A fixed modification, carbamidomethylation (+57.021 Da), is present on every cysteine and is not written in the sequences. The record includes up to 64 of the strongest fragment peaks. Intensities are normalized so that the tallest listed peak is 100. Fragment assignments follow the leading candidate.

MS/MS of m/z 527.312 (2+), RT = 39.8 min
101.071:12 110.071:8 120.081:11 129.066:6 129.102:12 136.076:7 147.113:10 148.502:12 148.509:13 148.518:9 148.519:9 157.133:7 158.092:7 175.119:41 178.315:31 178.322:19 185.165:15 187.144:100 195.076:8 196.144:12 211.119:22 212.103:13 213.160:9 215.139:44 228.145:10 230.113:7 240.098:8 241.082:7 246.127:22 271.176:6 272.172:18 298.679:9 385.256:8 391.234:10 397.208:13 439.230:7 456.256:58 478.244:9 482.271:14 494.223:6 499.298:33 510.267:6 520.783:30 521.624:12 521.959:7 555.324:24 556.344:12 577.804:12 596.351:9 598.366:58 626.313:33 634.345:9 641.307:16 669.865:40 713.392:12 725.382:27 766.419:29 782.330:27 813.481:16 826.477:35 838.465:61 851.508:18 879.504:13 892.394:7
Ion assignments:
175.119  y1 +R
499.298  y4 +PNI
598.366  y5 +V
713.392  y6 +D
826.477  y7 +L
228.145  b2 +AR
456.256  b4 +LD
555.324  b5 +V
766.419  b7 +PN
879.504  b8 +I
158.092  y1-NH3
271.176  y2-NH3
482.271  y4-NH3
211.119  b2-NH3
439.230  b4-NH3
851.508  a8
What it could be:
1. ARLDVPNIR - 0.99
Monoisotopic mass: 1052.6091 Da
Bonds covered: 6 of 8
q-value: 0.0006
Measured neutral mass: 1052.609 Da
Order taken from the database: A1-R2, P6-N7

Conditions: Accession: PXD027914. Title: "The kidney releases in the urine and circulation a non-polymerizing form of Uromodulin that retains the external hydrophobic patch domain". Recorded for this sample: organism: Homo sapiens; method: Orbitrap Fusion Lumos, trypsin digest, EThcD. Digested with trypsin. Fragmentation by HCD.